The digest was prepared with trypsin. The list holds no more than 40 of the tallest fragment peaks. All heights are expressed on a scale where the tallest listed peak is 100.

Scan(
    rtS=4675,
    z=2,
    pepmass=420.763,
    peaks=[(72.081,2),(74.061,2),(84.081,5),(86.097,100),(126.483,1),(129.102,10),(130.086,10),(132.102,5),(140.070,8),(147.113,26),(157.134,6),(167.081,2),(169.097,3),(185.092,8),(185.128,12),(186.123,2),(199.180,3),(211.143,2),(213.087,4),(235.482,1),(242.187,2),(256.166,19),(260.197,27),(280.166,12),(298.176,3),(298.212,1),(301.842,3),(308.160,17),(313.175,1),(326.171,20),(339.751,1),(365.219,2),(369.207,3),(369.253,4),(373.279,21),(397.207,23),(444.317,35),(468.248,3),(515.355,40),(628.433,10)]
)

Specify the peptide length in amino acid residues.
8 residues in total.

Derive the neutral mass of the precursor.
From (m/z − 1.00728) × 2 we get 839.511 Da.

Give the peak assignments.
y1 = 147.113, y2 = 260.197, y3 = 373.279, y4 = 444.317, y5 = 515.355, y6 = 628.433, b2 = 213.087, b3 = 326.171, b4 = 397.207, b5 = 468.248, y1-H2O = 129.102, y1-NH3 = 130.086, y2-H2O = 242.187, b3-H2O = 308.160, a2 = 185.092, a3 = 298.176, int LA-CO = 157.134, int LA = 185.128, int LAA = 256.166, int ALL = 298.212, immonium T = 74.061, immonium K-NH3 = 84.081, immonium L/I = 86.097

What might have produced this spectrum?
{"[Gln->pyro-Glu]-QTLAALLK": 0.99}

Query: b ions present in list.
b2, b3, b4 and b5.